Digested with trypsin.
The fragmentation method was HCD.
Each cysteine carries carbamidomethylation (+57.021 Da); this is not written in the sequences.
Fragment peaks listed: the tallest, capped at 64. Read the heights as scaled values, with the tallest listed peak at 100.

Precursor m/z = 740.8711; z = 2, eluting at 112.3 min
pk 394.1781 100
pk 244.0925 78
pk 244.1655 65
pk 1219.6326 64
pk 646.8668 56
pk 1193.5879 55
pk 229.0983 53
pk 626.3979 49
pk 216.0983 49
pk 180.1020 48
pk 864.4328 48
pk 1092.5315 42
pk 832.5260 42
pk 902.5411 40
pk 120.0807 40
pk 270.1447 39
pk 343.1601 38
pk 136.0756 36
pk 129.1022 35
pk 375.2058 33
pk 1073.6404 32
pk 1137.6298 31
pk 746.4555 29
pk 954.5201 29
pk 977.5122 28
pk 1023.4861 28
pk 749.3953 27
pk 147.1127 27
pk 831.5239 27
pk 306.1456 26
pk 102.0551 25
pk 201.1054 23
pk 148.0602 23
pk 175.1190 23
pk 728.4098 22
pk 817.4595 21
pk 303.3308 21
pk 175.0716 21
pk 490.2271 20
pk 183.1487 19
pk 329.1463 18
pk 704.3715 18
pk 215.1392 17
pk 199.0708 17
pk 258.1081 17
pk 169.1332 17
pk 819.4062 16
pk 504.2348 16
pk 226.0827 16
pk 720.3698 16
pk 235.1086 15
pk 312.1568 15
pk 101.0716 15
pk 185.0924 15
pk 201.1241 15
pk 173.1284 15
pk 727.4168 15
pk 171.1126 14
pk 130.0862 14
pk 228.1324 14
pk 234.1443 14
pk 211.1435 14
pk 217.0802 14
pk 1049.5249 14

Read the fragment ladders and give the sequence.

Given a precursor m/z of 740.8711 and a charge of 2+, the neutral mass equals 1479.728 Da.

Take water plus a proton (19.018) as the start and read the y series from the C-terminus:
y1 147.1127: +128.0949 = K
y2 244.1655: +97.0528 = P
y3 375.2058: +131.0403 = M
y(n) 749.3953: +374.1895 = an unread stretch
y(n) 864.4328: +115.0375 = D
y(n) 977.5122: +113.0794 = L/I
y(n) 1092.5315: +115.0193 = D
y(n) 1193.5879: +101.0564 = T
End of the y ladder to MH+: 287.15 = possibly M + R (order not shown)

Here is the b series, read from the N-terminus and starting from a proton (1.007):
b2 175.0716: +174.0643 = perhaps S + S
b(n) 504.2348: +329.1632 = an unread stretch

The complement of y 1193.5879 lies 113.08 from b 175.0716: L/I

Together the steps give <gap 174.0643>LTDLD<gap 374.1895>MPK, with each open stretch written as its mass. L = Leu or Ile.

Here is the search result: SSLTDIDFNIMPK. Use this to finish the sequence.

174.0643 = SS (calculated 174.064)
374.1895 = FNI (calculated 374.195)
Peptide mass: 1479.728 Da (calculated).

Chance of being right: 0.99
Marked peaks: 147.1127 [y1+] | 244.1655 [y2+] | 375.2058 [y3+] | 749.3953 [y6+] | 864.4328 [y7+] | 977.5122 [y8+] | 1092.5315 [y9+] | 1193.5879 [y10+] | 175.0716 [b2+] | 504.2348 [b5+] | 129.1022 [y1-H2O+] | 130.0862 [y1-NH3+] | 270.1447 [b3-H2O+] | 490.2271 [internal IDFN] | 120.0807 [immonium F]